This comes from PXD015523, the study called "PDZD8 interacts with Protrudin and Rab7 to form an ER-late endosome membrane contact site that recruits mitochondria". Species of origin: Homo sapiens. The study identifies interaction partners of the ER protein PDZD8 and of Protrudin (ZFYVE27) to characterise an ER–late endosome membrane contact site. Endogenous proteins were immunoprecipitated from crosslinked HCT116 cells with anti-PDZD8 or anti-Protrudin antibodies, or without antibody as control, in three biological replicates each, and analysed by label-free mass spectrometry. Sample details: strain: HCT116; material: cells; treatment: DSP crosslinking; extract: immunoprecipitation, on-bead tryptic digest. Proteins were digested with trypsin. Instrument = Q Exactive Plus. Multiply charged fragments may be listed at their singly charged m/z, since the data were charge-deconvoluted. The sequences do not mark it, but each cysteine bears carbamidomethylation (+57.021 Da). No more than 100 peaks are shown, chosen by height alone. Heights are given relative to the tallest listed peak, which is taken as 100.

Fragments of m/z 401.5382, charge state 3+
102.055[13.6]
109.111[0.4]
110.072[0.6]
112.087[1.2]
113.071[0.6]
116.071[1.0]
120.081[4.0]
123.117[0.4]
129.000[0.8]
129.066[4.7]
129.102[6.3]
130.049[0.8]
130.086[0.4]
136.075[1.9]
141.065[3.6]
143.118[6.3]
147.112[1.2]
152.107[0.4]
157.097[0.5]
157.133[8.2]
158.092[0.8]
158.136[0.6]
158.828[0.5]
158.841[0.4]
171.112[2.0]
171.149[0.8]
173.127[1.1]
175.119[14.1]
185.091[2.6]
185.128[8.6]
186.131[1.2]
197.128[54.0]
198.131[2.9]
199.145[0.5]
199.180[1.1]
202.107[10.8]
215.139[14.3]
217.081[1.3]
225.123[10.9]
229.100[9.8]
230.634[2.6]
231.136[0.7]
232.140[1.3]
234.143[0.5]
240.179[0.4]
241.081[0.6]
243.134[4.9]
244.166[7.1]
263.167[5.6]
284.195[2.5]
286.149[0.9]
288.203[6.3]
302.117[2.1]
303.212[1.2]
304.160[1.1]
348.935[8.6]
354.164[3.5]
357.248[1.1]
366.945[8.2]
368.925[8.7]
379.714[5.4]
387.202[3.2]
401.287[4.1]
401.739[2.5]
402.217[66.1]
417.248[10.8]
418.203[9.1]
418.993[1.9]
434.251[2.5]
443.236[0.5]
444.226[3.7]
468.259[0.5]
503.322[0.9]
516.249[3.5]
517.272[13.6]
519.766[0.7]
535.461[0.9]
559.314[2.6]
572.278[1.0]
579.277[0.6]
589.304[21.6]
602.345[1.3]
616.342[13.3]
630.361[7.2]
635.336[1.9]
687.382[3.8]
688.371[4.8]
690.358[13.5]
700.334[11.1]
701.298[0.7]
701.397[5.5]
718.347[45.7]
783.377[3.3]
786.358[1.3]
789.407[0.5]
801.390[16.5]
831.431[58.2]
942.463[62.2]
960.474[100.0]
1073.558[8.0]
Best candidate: ELEIEERER
Confidence: confident, 99%
Competing matches: none found
Molecular formula: C49H83N15O20
Mass error: -0.9 ppm
Explained intensity: 48%
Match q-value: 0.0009
Protein match: Eukaryotic translation initiation factor 3 subunit A (EIF3A, Q14152)
Taxon: Homo sapiens
Precursor neutral mass: 1201.593 Da
Matched peaks:
- y7, 960.474
- y7-H2O, 942.463
- y6, 831.431
- y5, 718.347
- y4, 589.304
- a2, 215.139
- y1, 175.119
- a1, 102.055
- y5-H2O, 700.334
- b2-H2O, 225.123
- y8, 1073.558
- b2, 243.134
- b3-H2O, 354.164
- y3++, 230.634
- imm R-NH3, 112.087
- y2, 304.160
- y4-NH3, 572.278
- y2-H2O, 286.149
- y1-NH3, 158.092
- y3++ isotope, 231.136
- y3-NH3, 443.236